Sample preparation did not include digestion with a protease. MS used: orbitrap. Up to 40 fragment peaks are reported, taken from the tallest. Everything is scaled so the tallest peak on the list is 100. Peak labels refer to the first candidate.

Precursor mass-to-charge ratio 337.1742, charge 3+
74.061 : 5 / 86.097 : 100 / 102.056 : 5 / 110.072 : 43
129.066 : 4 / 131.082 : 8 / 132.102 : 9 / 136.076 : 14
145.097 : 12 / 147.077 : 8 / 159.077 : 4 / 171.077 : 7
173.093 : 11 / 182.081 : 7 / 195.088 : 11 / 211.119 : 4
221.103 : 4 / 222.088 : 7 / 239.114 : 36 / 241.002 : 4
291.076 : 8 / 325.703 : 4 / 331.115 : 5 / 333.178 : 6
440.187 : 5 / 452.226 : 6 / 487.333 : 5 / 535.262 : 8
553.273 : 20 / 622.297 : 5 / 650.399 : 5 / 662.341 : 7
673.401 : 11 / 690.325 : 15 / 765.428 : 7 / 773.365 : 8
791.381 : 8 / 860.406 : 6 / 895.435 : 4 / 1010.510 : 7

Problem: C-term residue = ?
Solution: Leucine or isoleucine [L/I].

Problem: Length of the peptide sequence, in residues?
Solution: 9 residues in total.

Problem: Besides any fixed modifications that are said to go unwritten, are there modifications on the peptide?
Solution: No, nothing to report.

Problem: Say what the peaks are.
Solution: y1 = 132.102, b2 = 239.114, b4 = 440.187, b5 = 553.273, b7 = 791.381, b2-H2O = 221.103, b5-H2O = 535.262, b7-H2O = 773.365, b8-H2O = 860.406, a1 = 74.061, a2 = 211.119, int. HSNL = 452.226, L/I immonium = 86.097, H immonium = 110.072

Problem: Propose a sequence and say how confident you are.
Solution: {"THSNLHTSI": "secure, 99%"}

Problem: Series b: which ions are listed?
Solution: b2, b4, b5 and b7.

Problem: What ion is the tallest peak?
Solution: The peak at m/z 86.097 belongs to L/I immonium, i.e. the immonium ion of leucine or isoleucine.

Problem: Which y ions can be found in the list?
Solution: y1.